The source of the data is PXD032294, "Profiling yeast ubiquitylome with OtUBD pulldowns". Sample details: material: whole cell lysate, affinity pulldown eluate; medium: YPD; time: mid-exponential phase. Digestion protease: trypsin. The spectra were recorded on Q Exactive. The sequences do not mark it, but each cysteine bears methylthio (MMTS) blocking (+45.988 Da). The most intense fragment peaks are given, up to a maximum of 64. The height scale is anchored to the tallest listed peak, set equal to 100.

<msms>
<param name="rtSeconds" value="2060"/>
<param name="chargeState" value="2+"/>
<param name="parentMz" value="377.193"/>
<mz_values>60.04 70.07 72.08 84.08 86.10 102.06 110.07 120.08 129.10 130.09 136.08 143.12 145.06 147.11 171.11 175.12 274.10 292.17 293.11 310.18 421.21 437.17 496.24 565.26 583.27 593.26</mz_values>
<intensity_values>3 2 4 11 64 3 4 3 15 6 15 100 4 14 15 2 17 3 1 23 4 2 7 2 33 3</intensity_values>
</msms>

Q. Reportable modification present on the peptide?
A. Negative.

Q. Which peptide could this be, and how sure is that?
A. {"GLSGEYK": "98%"}

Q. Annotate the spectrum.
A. 147.11 -> y(1) | 310.18 -> y(2) | 496.24 -> y(4) | 583.27 -> y(5) | 171.11 -> b(2) | 129.10 -> y(1)-H2O | 130.09 -> y(1)-NH3 | 292.17 -> y(2)-H2O | 421.21 -> y(3)-H2O | 565.26 -> y(5)-H2O | 143.12 -> a(2) | 145.06 -> internal-SG | 274.10 -> internal-SGE | 293.11 -> internal-EY | 437.17 -> internal-SGEY | 60.04 -> immonium S | 84.08 -> immonium K-NH3 | 86.10 -> immonium L/I | 102.06 -> immonium E | 136.08 -> immonium Y

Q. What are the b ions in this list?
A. b2.